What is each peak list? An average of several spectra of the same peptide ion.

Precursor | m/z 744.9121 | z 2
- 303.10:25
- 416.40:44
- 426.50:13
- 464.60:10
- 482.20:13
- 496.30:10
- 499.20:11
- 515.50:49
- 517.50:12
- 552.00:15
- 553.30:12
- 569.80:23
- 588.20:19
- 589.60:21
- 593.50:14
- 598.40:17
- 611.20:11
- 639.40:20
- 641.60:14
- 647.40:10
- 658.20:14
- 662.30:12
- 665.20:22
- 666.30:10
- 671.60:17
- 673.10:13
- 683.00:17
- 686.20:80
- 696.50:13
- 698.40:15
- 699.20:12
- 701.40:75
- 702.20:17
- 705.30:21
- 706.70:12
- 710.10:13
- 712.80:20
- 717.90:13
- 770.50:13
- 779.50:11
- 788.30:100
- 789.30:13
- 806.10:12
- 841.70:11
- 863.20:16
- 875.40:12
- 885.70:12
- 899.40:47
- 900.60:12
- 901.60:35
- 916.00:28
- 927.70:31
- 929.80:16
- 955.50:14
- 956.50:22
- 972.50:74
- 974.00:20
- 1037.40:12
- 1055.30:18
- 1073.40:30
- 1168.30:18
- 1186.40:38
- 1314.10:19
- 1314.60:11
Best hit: STSQIALSWVLQR (secure, 99%)
Explained intensity: 39%
Protein match: Uncharacterized oxidoreductase C215.11c (SPBC215.11c, O94315)
Species: Schizosaccharomyces pombe
Order not fixed by the main ion series: S1-I5, L7-W9
Peak labels:
303.10  y2
416.40  y3
499.20  b5-H2O
515.50  y4
588.20  b6
701.40  y5 or b7
788.30  y6 or b8
901.60  y7
955.50  y8-NH3
956.50  b9-H2O
972.50  y8
1073.40  b10
1186.40  b11
1314.60  b12

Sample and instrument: The sample originates from Schizosaccharomyces pombe. Which fragmentation method? CID. Fragment masses are of low resolution, good to about 0.5 m/z.